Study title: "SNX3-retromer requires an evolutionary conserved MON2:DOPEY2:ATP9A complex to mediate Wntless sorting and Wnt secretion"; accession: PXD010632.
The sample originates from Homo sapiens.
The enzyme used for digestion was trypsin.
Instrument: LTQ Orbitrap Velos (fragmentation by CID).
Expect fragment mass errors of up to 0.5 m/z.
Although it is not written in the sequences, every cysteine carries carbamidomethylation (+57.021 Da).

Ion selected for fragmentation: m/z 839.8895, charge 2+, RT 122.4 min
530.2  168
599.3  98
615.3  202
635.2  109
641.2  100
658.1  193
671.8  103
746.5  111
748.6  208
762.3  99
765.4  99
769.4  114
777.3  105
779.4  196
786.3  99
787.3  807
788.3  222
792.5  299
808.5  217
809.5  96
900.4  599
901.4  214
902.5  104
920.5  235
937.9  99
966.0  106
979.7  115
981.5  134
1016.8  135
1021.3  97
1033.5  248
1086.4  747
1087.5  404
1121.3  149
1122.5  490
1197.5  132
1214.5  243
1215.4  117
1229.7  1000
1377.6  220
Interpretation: GLMYQWIEQDMEK(+8)
Confidence: secure, 99%
Modified residues: a heavy SILAC label on K13
Elemental formula: C68[13C]6H111N15[15N]2O23S2
Monoisotopic mass: 1677.7622 Da
Precursor mass error: +1.3 ppm
Share of listed intensity explained: 47%
Backbone bonds with an ion: 6 of 12
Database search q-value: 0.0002
Source protein: 5'-nucleotidase domain-containing protein 2 (NT5DC2, Q9H857)
Taxon: Homo sapiens
Order taken from the database: G1-Y4, D10-K13
Annotated peaks: 530.2 -> y(4), 641.2 -> y(5)-NH3, 762.3 -> b(6)-NH3, 779.4 -> b(6), 787.3 -> y(6), 788.3 -> y(6) isotope, 900.4 -> y(7), 901.4 -> y(7) isotope, 1021.3 -> b(8), 1086.4 -> y(8), 1087.5 -> y(8) isotope, 1197.5 -> y(9)-NH3, 1214.5 -> y(9), 1215.4 -> y(9) isotope, 1377.6 -> y(10) or b(11)-H2O